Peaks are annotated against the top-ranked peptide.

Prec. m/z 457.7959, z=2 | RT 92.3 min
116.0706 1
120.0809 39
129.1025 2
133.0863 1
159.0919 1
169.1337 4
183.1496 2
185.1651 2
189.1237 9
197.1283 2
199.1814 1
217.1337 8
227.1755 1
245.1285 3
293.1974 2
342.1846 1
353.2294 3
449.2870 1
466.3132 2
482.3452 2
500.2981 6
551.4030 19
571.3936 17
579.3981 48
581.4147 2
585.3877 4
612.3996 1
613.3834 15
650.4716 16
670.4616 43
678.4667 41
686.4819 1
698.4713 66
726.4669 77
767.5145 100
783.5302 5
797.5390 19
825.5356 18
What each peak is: 120.0809 imm. F, 169.1337 int. PV-CO, 189.1237 y2, 197.1283 int. PV, 199.1814 int. LL-CO, 217.1337 a2, 227.1755 int. LL, 245.1285 b2, 353.2294 int. PVR, 449.2870 prec-NH3++, 466.3132 int. PVRL, 482.3452 int. VRLL, 500.2981 b4, 571.3936 y5, 579.3981 int. PVRLL, 585.3877 a5, 613.3834 b5, 670.4616 y6, 678.4667 int. PVRLLV, 698.4713 a6, 726.4669 b6, 767.5145 y7, 797.5390 a7, 825.5356 b7
Peptide candidates:
1) FPVRLLVA, probability 0.99
Chemical formula: C45H75N11O9
Calculated monoisotopic mass: 913.5749 Da
Explained intensity: 90%
Backbone bonds with an ion: 7 of 7
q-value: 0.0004
From protein: Lysophosphatidylcholine acyltransferase 1 (LPCAT1, Q8NF37)
Observed mass: 913.577 Da
Residues whose order the peaks leave open: none

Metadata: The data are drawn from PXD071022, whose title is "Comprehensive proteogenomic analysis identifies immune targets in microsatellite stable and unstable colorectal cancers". Origin (species): Homo sapiens. Experimental condition: material: primary tumor tissue (colon); clinical group: colorectal adenocarcinoma; extract: HLA class I peptides (W6/32 immunoprecipitation). The analysis was done without digesting the sample with a protease. Mass spectrometer used: Orbitrap Ascend.